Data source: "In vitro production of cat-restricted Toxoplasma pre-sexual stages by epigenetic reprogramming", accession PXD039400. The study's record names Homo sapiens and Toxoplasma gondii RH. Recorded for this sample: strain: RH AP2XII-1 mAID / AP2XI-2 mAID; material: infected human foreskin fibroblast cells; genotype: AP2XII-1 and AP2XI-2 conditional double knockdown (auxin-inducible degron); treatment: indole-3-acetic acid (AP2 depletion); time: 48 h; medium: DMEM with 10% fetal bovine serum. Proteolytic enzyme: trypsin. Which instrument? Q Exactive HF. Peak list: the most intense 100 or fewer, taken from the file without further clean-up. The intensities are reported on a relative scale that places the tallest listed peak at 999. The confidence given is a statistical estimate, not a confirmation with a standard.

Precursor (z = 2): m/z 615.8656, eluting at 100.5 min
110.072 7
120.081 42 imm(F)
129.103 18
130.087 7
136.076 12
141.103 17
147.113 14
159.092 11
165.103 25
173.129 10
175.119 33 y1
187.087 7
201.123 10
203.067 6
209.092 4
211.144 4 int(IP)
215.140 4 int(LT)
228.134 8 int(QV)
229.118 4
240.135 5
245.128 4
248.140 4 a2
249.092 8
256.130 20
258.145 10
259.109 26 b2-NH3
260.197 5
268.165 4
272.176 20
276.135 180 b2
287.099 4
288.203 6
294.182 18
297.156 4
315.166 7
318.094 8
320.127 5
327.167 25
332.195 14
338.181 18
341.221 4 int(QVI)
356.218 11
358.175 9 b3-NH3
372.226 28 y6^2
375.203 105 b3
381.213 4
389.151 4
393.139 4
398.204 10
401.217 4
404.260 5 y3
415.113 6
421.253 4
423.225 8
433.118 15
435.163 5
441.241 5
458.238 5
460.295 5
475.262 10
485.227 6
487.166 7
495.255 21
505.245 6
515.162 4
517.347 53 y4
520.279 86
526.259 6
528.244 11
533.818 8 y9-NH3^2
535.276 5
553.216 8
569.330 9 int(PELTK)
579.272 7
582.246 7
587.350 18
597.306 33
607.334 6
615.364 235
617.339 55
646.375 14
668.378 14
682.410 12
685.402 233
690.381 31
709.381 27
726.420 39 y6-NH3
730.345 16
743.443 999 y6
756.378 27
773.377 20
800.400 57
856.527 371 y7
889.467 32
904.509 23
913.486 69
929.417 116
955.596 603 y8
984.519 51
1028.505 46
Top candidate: FQVIPELTKR
Est. probability: 99%
Modifications: none; Monoisotopic mass: 1229.7132 Da; Cleavages seen: 6 of 9; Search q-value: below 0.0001; From protein: Putative thioredoxin (BN1205_038570, B6KPH1); Protein positions: 273-282; Protein's organism: Toxoplasma gondii; Observed mass: 1229.717 Da
Likely interfering peptide: M[+15.9949]TAIIFSDYR (2+), giving b2 249.092, b3 320.127, y2 338.181, y6 800.400, y7 913.486, y8 984.519